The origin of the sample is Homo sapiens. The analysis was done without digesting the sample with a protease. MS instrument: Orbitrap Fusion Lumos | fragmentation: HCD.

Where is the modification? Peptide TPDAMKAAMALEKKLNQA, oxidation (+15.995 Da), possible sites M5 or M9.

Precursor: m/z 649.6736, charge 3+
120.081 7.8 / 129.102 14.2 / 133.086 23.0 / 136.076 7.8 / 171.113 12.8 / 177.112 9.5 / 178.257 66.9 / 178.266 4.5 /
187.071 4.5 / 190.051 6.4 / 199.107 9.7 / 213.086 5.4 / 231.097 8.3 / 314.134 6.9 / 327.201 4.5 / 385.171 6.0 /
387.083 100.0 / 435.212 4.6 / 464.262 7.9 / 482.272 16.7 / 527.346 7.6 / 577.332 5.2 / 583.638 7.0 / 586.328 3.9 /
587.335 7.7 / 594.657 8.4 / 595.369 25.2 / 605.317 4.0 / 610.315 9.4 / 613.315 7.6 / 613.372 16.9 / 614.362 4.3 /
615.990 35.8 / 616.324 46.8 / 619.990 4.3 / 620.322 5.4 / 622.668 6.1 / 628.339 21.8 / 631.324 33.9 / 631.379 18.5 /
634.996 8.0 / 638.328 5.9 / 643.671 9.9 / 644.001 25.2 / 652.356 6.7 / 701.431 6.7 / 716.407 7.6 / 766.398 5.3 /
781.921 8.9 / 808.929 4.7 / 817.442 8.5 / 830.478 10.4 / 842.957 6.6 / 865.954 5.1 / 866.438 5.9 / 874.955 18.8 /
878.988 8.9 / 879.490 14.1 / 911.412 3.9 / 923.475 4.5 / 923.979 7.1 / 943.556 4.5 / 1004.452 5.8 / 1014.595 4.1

M9 accounts for y12 2+ at 652.356 and y13 2+ at 716.407, which M5 cannot do. M9 is the modified position, so the peptide reads TPDAMKAAM(ox)ALEKKLNQA.

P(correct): 95%
Fragment matches: 701.431: y6 | 830.478: y7 | 943.556: y8 | 1014.595: y9 | 652.356: y12 2+ | 716.407: y13 2+ | 781.921: y14 2+ | 817.442: y15 2+ | 874.955: y16 2+ | 583.638: y16 3+ | 923.475: y17 2+ | 615.990: y17 3+ | 199.107: b2 | 314.134: b3 | 385.171: b4 | 1004.452: b10 | 808.929: y15-NH3 2+ | 842.957: y16-CH4SO 2+ | 865.954: y16-H2O 2+ | 866.438: y16-NH3 2+ | 171.113: a2 | 628.339: p-CH4SO 3+ | 643.671: p-H2O 3+ | 644.001: p-NH3 3+ | 616.324: y17 3+ iso1 | 923.979: y17 2+ iso1